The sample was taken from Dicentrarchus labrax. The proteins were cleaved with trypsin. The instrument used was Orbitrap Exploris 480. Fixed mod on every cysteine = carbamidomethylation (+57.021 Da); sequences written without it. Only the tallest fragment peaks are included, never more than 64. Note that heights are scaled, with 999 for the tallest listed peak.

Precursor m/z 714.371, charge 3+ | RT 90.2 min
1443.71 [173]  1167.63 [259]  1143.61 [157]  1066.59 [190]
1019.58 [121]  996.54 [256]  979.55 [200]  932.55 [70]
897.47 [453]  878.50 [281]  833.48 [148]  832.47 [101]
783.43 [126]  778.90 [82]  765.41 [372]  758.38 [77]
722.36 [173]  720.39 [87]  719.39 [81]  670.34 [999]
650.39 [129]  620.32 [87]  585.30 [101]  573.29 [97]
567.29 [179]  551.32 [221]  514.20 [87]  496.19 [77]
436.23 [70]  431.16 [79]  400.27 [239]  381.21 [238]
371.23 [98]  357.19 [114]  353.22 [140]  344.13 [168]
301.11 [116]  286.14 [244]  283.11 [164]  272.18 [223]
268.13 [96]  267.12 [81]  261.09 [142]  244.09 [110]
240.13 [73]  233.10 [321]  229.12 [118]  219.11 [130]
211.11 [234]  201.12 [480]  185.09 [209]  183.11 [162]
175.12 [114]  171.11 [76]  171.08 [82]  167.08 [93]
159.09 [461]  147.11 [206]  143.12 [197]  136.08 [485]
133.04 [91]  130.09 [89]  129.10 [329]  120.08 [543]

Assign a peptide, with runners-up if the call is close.
EVGLWIGNEFVNLPHNFR (0.99)

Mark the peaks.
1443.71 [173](y12)  1167.63 [259](n/a)  1143.61 [157](y9)  1066.59 [190](n/a)
1019.58 [121](n/a)  996.54 [256](y8)  979.55 [200](n/a)  932.55 [70](n/a)
897.47 [453](y7)  878.50 [281](n/a)  833.48 [148](n/a)  832.47 [101](n/a)
783.43 [126](y6)  778.90 [82](y13²⁺)  765.41 [372](n/a)  758.38 [77](n/a)
722.36 [173](y12²⁺)  720.39 [87](n/a)  719.39 [81](n/a)  670.34 [999](y5)
650.39 [129](n/a)  620.32 [87](n/a)  585.30 [101](b5)  573.29 [97](y4)
567.29 [179](b5-H2O)  551.32 [221](n/a)  514.20 [87](n/a)  496.19 [77](n/a)
436.23 [70](y3)  431.16 [79](n/a)  400.27 [239](n/a)  381.21 [238](b4-H2O)
371.23 [98](n/a)  357.19 [114](int(GLW))  353.22 [140](n/a)  344.13 [168](n/a)
301.11 [116](int(GNE))  286.14 [244](b3)  283.11 [164](n/a)  272.18 [223](n/a)
268.13 [96](b3-H2O)  267.12 [81](n/a)  261.09 [142](n/a)  244.09 [110](int(NE))
240.13 [73](n/a)  233.10 [321](n/a)  229.12 [118](b2)  219.11 [130](n/a)
211.11 [234](b2-H2O)  201.12 [480](a2)  185.09 [209](n/a)  183.11 [162](n/a)
175.12 [114](y1)  171.11 [76](int(GL))  171.08 [82](n/a)  167.08 [93](n/a)
159.09 [461](W immonium)  147.11 [206](n/a)  143.12 [197](int(GL-CO))  136.08 [485](n/a)
133.04 [91](n/a)  130.09 [89](n/a)  129.10 [329](n/a)  120.08 [543](F immonium)